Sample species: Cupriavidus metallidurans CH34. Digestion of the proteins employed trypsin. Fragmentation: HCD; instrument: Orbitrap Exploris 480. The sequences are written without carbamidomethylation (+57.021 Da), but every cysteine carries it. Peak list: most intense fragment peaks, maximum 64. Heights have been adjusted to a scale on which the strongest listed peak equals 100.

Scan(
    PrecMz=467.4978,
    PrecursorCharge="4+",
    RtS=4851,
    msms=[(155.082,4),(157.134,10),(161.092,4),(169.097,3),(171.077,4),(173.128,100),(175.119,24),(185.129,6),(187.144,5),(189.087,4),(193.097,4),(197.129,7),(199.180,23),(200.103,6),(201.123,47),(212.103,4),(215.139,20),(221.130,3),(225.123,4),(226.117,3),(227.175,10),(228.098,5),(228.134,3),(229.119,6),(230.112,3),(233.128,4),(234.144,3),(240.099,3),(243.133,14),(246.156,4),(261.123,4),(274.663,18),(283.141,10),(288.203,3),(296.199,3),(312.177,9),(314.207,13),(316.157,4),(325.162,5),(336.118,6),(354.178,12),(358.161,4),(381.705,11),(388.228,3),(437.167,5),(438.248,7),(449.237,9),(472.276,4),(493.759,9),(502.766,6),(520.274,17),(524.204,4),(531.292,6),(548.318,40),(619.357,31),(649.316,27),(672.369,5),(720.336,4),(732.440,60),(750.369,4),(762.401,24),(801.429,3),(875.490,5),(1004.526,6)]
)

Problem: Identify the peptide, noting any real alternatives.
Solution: LLSTGYDIEIIEAHHR - 0.99

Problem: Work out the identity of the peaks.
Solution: {"y1": 175.119, "y2": 312.177, "y3": 449.237, "y3^2": 225.123, "y4": 520.274, "y5": 649.316, "y5^2": 325.162, "y6": 762.401, "y6^2": 381.705, "y7": 875.490, "y7^2": 438.248, "y8": 1004.526, "y8^2": 502.766, "b2": 227.175, "b3": 314.207, "b5": 472.276, "b7": 750.369, "y5-H2O^2": 316.157, "y8-H2O^2": 493.759, "b3-H2O": 296.199, "a2": 199.180, "internal GYD": 336.118, "internal DIE": 358.161, "internal TGYD": 437.167}